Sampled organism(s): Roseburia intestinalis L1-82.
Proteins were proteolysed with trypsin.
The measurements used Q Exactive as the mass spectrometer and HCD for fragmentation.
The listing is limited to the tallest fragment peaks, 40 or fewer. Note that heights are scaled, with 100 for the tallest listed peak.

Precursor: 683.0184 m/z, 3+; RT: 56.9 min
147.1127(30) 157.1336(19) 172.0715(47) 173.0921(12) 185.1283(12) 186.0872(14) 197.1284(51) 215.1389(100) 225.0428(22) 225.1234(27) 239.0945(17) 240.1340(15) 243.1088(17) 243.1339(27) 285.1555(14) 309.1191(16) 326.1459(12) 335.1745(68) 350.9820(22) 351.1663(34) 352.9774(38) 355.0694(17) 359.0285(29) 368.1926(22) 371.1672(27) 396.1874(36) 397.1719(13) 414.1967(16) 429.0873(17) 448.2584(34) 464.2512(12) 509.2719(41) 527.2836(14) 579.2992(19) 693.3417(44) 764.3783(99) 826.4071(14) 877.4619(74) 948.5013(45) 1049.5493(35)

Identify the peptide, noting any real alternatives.
EIGNIGAGNATTAIANMLGMK
Match probability: 0.99
Close rivals: none in contention

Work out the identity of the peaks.
215.1389 -> a2, 764.3783 -> y7, 877.4619 -> y8, 335.1745 -> y3, 172.0715 -> int. GN, 948.5013 -> y9, 693.3417 -> y6, 509.2719 -> b5-H2O, 396.1874 -> b4-H2O, 1049.5493 -> y10, 448.2584 -> y4, 147.1127 -> y1, 225.1234 -> b2-H2O, 243.1339 -> b2, 157.1336 -> int. AI-CO, 579.2992 -> y5, 243.1088 -> int. AGN, 414.1967 -> b4, 186.0872 -> int. NA, 527.2836 -> b5, 285.1555 -> int. IGN, 826.4071 -> b9, 397.1719 -> b4-NH3, 185.1283 -> int. AI, 173.0921 -> int. AT

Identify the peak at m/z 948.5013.
The peak at m/z 948.5013 is y9: the last 9 residues (AIANMLGMK), charge 1+.

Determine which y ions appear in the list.
y1, y3, y4, y5, y6, y7, y8, y9 and y10.